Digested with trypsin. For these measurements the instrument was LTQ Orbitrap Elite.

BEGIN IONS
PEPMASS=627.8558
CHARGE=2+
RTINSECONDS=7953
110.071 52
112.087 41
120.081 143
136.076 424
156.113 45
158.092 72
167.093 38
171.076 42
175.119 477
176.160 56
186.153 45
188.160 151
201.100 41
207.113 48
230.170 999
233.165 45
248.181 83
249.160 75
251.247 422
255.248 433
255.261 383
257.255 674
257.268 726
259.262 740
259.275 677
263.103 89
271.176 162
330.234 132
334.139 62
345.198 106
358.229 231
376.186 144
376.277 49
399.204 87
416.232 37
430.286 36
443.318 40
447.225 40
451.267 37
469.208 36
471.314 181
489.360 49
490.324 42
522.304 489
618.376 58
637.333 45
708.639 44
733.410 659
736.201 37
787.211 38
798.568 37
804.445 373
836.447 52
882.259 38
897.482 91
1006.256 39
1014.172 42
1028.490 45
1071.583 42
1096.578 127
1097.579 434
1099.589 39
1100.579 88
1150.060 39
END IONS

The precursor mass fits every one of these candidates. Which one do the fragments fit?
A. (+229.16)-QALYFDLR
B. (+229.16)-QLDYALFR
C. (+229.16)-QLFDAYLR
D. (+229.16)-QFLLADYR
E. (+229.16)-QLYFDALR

C fits best. b and y ions with a match: 3 for A, 4 for B, 10 for C, 5 for D and 4 for E.

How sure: 0.99
Annotation: immonium R-NH3 (112.09) | immonium F (120.08) | immonium Y (136.08) | y1-NH3 (158.09) | y1 (175.12) | whole tag (230.17) | y2-NH3 (271.18) | a1 (330.23) | internal FDA (334.14) | b1 (358.23) | internal LFD (376.19) | a2 (443.32) | internal LFDA (447.23) | y3 (451.27) | b2 (471.31) | y4 (522.30) | b3 (618.38) | y5 (637.33) | b4 (733.41) | b5 (804.45) | y7 (897.48)